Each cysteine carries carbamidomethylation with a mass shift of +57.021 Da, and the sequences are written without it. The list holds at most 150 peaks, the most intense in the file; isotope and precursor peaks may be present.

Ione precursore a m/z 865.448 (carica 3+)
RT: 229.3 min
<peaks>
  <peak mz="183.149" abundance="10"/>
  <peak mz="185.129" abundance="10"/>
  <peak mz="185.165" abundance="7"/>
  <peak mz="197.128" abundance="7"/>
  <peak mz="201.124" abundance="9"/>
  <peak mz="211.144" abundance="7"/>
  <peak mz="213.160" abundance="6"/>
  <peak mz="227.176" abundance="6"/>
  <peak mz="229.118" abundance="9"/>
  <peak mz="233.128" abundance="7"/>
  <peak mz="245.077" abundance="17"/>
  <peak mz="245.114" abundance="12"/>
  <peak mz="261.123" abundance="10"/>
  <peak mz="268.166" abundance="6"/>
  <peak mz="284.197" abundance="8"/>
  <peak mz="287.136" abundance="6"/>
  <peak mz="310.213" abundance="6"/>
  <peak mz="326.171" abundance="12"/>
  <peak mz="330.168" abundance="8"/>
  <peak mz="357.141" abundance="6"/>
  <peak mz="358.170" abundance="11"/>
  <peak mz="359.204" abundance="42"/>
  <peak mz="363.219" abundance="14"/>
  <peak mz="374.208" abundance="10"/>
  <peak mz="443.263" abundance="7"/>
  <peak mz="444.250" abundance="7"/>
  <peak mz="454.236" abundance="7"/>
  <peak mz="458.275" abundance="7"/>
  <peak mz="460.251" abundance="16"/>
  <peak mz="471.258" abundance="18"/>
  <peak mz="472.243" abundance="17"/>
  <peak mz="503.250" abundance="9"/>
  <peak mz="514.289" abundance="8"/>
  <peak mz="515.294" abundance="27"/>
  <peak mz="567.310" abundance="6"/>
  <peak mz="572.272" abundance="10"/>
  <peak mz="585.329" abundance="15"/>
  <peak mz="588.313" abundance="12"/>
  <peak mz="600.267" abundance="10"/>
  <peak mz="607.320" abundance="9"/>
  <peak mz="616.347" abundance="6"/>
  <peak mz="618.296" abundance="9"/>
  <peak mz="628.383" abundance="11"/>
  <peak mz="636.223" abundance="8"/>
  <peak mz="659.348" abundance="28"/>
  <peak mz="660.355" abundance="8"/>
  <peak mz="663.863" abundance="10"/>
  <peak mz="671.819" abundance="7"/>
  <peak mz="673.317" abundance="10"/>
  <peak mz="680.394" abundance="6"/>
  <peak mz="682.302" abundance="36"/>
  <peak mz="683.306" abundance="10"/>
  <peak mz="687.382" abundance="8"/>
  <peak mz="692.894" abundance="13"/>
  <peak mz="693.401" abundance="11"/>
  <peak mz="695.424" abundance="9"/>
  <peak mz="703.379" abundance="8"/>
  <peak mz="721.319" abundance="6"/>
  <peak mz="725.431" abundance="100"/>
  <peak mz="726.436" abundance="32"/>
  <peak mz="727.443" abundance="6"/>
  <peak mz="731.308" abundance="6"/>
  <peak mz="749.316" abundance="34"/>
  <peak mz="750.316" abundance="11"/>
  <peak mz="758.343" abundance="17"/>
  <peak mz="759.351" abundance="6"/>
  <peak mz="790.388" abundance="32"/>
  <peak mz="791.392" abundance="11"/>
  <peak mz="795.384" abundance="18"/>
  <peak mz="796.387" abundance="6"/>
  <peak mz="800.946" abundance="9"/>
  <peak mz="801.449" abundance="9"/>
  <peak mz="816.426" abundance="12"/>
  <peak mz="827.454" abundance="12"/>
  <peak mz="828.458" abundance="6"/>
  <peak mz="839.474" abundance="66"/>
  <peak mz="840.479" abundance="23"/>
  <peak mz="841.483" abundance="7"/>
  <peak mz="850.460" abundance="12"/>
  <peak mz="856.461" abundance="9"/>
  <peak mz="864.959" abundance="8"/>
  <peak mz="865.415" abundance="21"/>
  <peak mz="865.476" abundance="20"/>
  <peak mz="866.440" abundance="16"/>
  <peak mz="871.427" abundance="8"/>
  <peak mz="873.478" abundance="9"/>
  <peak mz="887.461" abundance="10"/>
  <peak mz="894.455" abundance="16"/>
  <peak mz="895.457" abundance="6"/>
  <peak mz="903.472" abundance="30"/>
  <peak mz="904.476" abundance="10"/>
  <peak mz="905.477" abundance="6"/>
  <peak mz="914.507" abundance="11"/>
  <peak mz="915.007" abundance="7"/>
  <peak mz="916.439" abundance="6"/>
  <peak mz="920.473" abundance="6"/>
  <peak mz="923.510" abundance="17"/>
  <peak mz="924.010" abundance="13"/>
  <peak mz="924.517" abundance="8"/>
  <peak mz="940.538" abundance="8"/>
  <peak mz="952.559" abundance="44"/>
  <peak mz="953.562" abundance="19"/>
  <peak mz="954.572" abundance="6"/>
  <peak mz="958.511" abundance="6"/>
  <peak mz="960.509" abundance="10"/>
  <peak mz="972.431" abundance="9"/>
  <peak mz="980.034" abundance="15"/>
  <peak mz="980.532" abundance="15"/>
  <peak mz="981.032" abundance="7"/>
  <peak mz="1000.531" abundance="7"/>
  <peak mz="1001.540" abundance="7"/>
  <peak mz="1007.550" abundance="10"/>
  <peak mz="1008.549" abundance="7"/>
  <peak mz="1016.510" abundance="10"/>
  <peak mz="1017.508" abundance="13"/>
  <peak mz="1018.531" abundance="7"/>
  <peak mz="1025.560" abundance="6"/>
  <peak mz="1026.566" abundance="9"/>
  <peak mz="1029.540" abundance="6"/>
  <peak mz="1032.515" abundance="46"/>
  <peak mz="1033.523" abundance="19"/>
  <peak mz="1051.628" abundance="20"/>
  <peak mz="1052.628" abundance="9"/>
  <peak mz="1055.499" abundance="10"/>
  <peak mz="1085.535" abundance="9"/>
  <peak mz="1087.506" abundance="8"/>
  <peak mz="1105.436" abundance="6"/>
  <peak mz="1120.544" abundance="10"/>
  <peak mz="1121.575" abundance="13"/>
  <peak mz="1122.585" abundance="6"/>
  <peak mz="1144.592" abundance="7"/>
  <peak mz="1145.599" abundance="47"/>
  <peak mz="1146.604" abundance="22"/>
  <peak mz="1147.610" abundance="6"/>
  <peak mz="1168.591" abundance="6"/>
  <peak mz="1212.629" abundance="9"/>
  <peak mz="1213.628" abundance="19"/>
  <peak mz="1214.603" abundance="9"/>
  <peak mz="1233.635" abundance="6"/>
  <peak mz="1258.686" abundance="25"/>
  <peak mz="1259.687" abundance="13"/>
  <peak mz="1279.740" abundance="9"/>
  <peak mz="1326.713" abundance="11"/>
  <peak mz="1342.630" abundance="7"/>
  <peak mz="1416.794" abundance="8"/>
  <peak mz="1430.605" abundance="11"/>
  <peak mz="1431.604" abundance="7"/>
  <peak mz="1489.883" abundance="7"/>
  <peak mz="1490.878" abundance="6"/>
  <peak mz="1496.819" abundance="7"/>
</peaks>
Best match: EDMPYLPDGTPVDIVLNPLGVPSR
P(correct): 80%
Other candidates: EDM(ox)PFLPDGTPVDIVLNPLGVPSR 10%; anything else 10%
Precursor neutral mass: 2593.322 Da
What each peak is (best match): 725.431 [y7] | 839.474 [y8] | 952.559 [y9] | 359.204 [y3] | 749.316 [b6] | 726.436 [y7 iso1] | 515.294 [y5] | 840.479 [y8 iso1] | 1051.628 [y10] | 953.562 [y9 iso1] | 471.258 [PYLP internal] | 923.510 [y18²⁺] | 245.077 [b2] | 363.219 [y7²⁺] | 924.010 [y18²⁺ iso1] | 326.171 [LPD internal] | 628.383 [y6] | 750.316 [b6 iso1] | 914.507 [y18-H2O²⁺] | 1430.605 [b13] | 374.208 [PYL internal] | 1279.740 [y12] | 1052.628 [y10 iso1] | 924.517 [y18²⁺ iso2] | 915.007 [y18-H2O²⁺ iso1] | 458.275 [y4] | 1431.604 [b13 iso1] | 841.483 [y8 iso2] | 727.443 [y7 iso2] | 731.308 [b6-H2O] | 268.166 [PLG internal] | 721.319 [a6] | 954.572 [y9 iso2]

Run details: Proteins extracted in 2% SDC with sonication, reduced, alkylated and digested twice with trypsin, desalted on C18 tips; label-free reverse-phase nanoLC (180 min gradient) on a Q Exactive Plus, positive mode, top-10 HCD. Sample conditions: organism: Synechococcus; treatment: cyanophage infection. Protease for the digest: trypsin. Fragmentation mode: HCD.